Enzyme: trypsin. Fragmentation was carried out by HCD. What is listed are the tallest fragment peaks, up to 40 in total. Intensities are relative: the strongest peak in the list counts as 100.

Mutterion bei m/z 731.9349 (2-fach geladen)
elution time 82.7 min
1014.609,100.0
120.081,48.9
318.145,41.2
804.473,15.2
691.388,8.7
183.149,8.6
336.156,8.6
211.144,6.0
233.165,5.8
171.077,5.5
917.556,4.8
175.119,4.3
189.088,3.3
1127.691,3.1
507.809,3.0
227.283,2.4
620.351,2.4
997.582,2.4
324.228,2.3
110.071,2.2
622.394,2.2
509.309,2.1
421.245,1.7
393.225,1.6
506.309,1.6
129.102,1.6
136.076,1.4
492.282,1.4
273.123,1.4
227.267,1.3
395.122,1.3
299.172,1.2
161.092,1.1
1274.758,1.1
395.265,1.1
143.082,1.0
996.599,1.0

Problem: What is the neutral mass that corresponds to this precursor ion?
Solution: That works out to 1461.855 Da: (m/z − 1.00728) × 2.

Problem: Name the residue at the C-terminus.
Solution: Arginine, written R.

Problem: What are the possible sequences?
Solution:
* STFIPILANIFAR | strong, 90%

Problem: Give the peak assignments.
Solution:
m/z 175.119: y1
m/z 393.225: y3
m/z 506.309: y4
m/z 620.351: y5
m/z 691.388: y6
m/z 804.473: y7
m/z 917.556: y8
m/z 1014.609: y9
m/z 507.809: y9 2+
m/z 1127.691: y10
m/z 1274.758: y11
m/z 189.088: b2
m/z 336.156: b3
m/z 997.582: y9-NH3
m/z 171.077: b2-H2O
m/z 318.145: b3-H2O
m/z 161.092: a2
m/z 183.149: int. IP-CO
m/z 211.144: int. IP
m/z 299.172: int. LAN
m/z 324.228: int. IPI
m/z 395.265: int. PILA
m/z 509.309: int. PILAN
m/z 622.394: int. PILANI
m/z 120.081: immonium F

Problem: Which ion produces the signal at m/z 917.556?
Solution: What appears at m/z 917.556 is y8, namely the last 8 residues (ILANIFAR), charge 1+.

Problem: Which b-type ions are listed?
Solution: b2 and b3.

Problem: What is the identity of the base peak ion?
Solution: The signal at m/z 1014.609 corresponds to y9, namely the last 9 residues (PILANIFAR), charge 1+.